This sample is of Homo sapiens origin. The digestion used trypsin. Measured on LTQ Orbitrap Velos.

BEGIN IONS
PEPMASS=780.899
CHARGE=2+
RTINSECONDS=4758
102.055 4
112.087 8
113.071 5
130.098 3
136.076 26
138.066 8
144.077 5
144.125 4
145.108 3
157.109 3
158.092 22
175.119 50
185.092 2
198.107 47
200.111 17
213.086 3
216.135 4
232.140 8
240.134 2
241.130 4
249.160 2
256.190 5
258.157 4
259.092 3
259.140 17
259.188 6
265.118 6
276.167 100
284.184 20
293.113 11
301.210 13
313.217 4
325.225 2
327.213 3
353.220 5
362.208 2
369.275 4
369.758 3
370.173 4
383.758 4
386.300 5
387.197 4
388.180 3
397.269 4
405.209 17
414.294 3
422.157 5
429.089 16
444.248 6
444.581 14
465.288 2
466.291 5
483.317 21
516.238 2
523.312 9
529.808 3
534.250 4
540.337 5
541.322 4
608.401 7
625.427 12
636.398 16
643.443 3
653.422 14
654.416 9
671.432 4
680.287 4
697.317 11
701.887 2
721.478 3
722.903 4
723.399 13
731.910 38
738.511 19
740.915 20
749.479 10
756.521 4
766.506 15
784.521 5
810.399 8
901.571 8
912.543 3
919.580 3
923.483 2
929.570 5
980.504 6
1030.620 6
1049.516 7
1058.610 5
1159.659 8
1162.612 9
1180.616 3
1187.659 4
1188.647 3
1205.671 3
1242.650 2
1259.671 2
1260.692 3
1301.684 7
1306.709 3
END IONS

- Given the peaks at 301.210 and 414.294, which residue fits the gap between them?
  With a residue mass of 113.084, leucine or isoleucine (L/I) matches the gap of 113.084.

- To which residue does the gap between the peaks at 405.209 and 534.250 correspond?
  gap=129.041; residue=glutamate (E); residue mass=129.043

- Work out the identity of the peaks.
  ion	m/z
y1	175.119
y2	276.167
y3	405.209
y4	534.250
y5	697.317
y6	810.399
y7	923.483
y8	980.504
b1	301.210
b2	414.294
y1-H2O	157.109
y1-NH3	158.092
y2-H2O	258.157
y2-NH3	259.140
y3-H2O	387.197
y3-NH3	388.180
y4-H2O	516.238
y5-NH3	680.287
y9-H3PO4	1049.516
y10-H3PO4	1162.612
b2-NH3	397.269
b3-H3PO4	483.317
b4-H3PO4	540.337
b5-H3PO4	653.422
b5-H3PO4^2	327.213
b6-H3PO4	766.506
b6-H3PO4^2	383.758
b7-H3PO4	929.570
b7-H3PO4^2	465.288
b8-H3PO4	1058.610
b8-H3PO4^2	529.808
b9-H3PO4	1187.659
a2	386.300
p-H3PO4^2	731.910
int. EE	259.092
int. YE-CO	265.118
int. YE	293.113
int. YEE	422.157
imm. E	102.055
imm. R-NH3	112.087
imm. Y	136.076
tag ion	145.108
b5-H3PO4 iso1	654.416
b9-H3PO4 iso1	1188.647

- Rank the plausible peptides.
  - [iTRAQ4plex]-RIS[Phospho]GLIYEETR (99%)

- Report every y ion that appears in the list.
  y1, y2, y3, y4, y5, y6, y7 and y8.

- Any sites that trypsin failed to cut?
  Yes: after R1 (1 in all).